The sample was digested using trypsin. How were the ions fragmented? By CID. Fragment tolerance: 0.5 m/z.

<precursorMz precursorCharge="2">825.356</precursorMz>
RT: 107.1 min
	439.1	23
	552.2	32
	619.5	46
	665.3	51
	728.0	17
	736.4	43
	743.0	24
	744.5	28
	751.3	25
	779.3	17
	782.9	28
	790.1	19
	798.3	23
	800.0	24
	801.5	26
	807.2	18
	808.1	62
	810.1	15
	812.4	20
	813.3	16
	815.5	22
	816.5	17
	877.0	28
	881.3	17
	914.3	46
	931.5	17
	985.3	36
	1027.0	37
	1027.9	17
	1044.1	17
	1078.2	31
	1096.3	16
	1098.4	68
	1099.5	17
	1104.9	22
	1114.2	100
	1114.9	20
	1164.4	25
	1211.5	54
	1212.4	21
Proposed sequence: DYEDMM[+15.9949]LALLGAEY, probability 45% / DYEDM[+15.9949]MLALLGAEY, probability 45%
Identified fragments for the first candidate: y4 (439.1), y5 (552.2), y6 (665.3), y7 (736.4), b7 (914.3), b8 (985.3), b9 (1098.4), b9 isotope (1099.5), b10 (1211.5), b10 isotope (1212.4)